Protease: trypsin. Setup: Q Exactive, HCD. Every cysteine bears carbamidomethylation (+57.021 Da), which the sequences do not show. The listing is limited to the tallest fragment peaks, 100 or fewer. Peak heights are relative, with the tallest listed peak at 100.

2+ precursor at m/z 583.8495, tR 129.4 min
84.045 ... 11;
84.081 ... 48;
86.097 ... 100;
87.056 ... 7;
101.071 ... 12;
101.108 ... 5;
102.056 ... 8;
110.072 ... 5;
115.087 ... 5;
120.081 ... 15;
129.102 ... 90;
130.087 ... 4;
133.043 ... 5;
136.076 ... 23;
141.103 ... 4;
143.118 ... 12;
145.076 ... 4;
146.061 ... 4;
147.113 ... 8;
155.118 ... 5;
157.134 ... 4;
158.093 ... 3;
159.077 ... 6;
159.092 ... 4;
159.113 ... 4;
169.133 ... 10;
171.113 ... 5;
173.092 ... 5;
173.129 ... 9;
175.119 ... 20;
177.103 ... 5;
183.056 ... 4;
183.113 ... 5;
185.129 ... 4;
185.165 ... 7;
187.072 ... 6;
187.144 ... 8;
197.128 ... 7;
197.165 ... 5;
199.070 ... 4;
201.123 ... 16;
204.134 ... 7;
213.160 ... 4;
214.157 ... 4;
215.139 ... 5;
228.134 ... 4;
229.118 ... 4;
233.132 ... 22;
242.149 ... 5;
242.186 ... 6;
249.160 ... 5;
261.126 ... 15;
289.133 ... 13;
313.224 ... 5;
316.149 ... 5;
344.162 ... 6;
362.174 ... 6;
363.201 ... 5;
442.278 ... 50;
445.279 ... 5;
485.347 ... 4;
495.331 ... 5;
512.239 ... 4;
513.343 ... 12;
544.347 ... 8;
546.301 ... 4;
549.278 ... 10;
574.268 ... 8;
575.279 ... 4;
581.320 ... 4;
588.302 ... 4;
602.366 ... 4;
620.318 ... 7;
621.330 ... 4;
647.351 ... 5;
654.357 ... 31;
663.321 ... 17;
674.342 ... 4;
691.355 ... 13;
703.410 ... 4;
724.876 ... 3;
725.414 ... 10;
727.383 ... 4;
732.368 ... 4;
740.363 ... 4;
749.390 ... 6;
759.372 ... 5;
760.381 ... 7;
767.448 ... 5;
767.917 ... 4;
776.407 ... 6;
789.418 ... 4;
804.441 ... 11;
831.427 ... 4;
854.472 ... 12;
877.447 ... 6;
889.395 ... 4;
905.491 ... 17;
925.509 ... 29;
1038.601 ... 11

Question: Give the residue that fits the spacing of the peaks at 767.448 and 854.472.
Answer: The observed gap, 87.024, agrees with the residue mass of serine (S), 87.032.

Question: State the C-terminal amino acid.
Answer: Arginine, i.e. R.

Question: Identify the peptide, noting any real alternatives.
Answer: KLASLPDPLGR
Confidence: secure, 99%

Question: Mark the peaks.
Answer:
* 84.081 = imm. K-NH3
* 86.097 = imm. L/I
* 101.108 = a1
* 158.093 = y1-NH3
* 175.119 = y1
* 242.186 = b2
* 313.224 = b3
* 442.278 = y4
* 485.347 = a5
* 495.331 = b5-H2O
* 513.343 = b5
* 654.357 = y6
* 725.414 = b7
* 767.448 = y7
* 854.472 = y8
* 925.509 = y9
* 1038.601 = y10